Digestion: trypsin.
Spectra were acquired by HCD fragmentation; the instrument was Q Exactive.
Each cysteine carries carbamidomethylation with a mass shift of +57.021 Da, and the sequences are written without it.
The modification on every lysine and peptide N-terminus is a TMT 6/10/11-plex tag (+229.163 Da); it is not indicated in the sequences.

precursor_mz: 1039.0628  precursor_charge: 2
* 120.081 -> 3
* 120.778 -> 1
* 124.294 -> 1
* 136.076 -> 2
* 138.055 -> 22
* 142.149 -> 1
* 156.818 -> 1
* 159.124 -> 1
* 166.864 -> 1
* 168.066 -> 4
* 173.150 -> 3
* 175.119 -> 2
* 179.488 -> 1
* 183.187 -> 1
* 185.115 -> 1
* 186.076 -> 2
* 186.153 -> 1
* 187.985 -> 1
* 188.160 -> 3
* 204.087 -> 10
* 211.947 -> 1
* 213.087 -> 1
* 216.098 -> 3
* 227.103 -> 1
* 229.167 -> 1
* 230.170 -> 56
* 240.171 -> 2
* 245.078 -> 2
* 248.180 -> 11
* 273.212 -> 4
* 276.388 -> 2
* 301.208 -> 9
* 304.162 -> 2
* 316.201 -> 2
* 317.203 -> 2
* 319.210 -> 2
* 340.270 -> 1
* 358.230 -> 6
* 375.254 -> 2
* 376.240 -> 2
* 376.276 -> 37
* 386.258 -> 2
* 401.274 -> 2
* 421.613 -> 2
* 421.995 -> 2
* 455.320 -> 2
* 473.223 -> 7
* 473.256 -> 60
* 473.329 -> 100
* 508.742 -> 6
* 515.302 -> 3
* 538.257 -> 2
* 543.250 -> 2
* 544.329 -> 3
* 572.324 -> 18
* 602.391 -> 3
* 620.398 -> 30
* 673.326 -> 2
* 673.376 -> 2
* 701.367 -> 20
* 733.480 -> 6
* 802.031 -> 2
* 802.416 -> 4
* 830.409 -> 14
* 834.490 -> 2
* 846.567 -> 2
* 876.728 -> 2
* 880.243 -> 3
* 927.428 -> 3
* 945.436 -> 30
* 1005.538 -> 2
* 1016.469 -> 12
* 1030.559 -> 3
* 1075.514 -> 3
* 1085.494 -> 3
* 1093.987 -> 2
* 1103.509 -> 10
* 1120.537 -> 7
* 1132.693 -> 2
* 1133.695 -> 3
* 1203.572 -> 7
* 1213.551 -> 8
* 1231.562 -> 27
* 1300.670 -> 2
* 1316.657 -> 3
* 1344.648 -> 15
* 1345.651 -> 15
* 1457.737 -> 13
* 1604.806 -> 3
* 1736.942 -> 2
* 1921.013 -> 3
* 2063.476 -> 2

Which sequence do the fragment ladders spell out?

The precursor is at m/z 1039.0628, its charge is 2+, and its neutral mass is 2076.111 Da.

y ions: C-terminus first, starting mass water plus a proton (19.018):
y1 376.276: +357.258 = K(+229.16)
y2 473.329: +97.053 = P
y3 620.398: +147.069 = F
y4 733.480: +113.082 = L/I
y5 846.567: +113.087 = L/I
y? 1132.693: +286.126 = a gap (residues unknown)
From the final y ion to the whole peptide (MH+): 944.43 = a gap (residues unknown)

b series read N-terminus first; origin at a proton (1.007):
b1 301.208: +300.201 = A with the terminal +229.16
b2 358.230: +57.022 = G
b3 473.256: +115.026 = D
b4 572.324: +99.068 = V
b5 701.367: +129.043 = E
b6 830.409: +129.042 = E
b7 945.436: +115.027 = D
b8 1016.469: +71.033 = A
b9 1103.509: +87.040 = S
b10 1231.562: +128.053 = Q
b11 1344.648: +113.086 = L/I
b12 1457.737: +113.089 = L/I
b13 1604.806: +147.069 = F
How far from the last b ion to MH+ minus water? 454.30 = possibly K(+229.16) + P

matched_peptide = AGDVEEDASQLIFPK; calculated_mass = 2076.114 Da. The steps do not tell L from I, so the letters chosen there are not shown by the ladders.

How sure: firm, 99%
Matched peaks: 120.081 -> immonium F, 216.098 -> int. SQ, 230.170 -> cleaved tag, 245.078 -> int. ED, 273.212 -> a1, 301.208 -> b1, 358.230 -> b2, 376.276 -> y1, 455.320 -> y2-H2O, 473.256 -> b3, 473.329 -> y2, 544.329 -> a4, 572.324 -> b4, 602.391 -> y3-H2O, 620.398 -> y3, 673.376 -> a5, 701.367 -> b5, 733.480 -> y4, 802.416 -> a6, 830.409 -> b6, 846.567 -> y5, 927.428 -> b7-H2O, 945.436 -> b7, 1016.469 -> b8, 1030.559 -> precursor-NH3 2+, 1075.514 -> a9, 1085.494 -> b9-H2O, 1103.509 -> b9, 1132.693 -> y8, 1133.695 -> y8 13C, 1203.572 -> a10, 1213.551 -> b10-H2O, 1231.562 -> b10, 1316.657 -> a11, 1344.648 -> b11, 1345.651 -> b11 13C, 1457.737 -> b12, 1604.806 -> b13